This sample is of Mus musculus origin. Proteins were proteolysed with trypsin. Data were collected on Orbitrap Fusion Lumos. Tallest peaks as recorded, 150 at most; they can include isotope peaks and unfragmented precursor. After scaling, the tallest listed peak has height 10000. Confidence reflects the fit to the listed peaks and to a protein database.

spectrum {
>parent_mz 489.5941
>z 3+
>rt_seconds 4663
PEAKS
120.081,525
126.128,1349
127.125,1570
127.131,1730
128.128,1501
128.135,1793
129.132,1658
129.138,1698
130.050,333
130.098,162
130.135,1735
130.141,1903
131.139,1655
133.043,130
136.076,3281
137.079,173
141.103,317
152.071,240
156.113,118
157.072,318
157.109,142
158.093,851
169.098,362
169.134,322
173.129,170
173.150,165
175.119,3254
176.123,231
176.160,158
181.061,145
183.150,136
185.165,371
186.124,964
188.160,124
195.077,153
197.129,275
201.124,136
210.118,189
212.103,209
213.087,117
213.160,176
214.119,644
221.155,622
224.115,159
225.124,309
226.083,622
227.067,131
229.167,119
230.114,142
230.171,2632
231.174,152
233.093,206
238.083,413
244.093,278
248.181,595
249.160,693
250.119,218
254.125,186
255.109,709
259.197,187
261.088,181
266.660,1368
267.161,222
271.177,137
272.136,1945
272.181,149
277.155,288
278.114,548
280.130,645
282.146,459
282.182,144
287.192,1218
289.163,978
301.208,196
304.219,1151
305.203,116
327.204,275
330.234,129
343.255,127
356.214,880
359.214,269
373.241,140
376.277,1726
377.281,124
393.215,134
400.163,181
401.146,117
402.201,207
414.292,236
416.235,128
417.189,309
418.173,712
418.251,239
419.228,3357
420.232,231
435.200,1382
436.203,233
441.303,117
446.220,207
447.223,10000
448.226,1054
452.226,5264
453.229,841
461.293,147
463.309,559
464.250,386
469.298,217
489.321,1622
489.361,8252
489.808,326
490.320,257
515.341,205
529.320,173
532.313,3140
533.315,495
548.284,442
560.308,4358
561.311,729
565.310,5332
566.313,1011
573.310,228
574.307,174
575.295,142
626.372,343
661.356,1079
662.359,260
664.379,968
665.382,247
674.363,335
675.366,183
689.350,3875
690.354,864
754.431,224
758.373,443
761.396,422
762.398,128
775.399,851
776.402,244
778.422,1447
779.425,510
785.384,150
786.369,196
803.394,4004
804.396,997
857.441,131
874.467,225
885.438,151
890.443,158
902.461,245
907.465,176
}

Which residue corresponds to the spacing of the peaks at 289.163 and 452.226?
The two peaks differ by 163.063; this matches tyrosine (Y), residue mass 163.063.

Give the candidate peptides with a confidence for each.
(+229.16)-GC(+57.02)IENVIYNR (0.99)

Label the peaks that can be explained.
175.119 y1, 289.163 y2, 452.226 y3, 565.310 y4, 664.379 y5, 778.422 y6, 907.465 y7, 287.192 b1, 447.223 b2, 560.308 b3, 689.350 b4, 803.394 b5, 902.461 b6, 157.109 y1-H2O, 158.093 y1-NH3, 272.136 y2-NH3, 435.200 y3-NH3, 548.284 y4-NH3, 761.396 y6-NH3, 890.443 y7-NH3, 785.384 b5-H2O, 786.369 b5-NH3, 885.438 b6-NH3, 259.197 a1, 419.228 a2, 532.313 a3, 661.356 a4, 775.399 a5, 874.467 a6, 185.165 internal VI-CO, 186.124 internal NV-CO, 213.160 internal VI, 214.119 internal NV, 226.083 internal EN-H2O, 244.093 internal EN, 249.160 internal IY-CO, 250.119 internal YN-CO, 277.155 internal IY, 278.114 internal YN, 327.204 internal NVI, 133.043 immonium C(cam), 136.076 immonium Y, 230.171 tag ion, 126.128 tag reporter, 127.125 tag reporter, 127.131 tag reporter, 128.128 tag reporter, 128.135 tag reporter, 129.132 tag reporter, 129.138 tag reporter, 130.135 tag reporter, 130.141 tag reporter, 131.139 tag reporter, 137.079 immonium Y 13C, 176.123 y1 13C, 231.174 tag ion 13C, 420.232 a2 13C, 436.203 y3-NH3 13C, 448.226 b2 13C, 453.229 y3 13C, 533.315 a3 13C, 561.311 b3 13C, 566.313 y4 13C, 662.359 a4 13C, 665.382 y5 13C, 690.354 b4 13C, 762.398 y6-NH3 13C, 776.402 a5 13C, 779.425 y6 13C, 804.396 b5 13C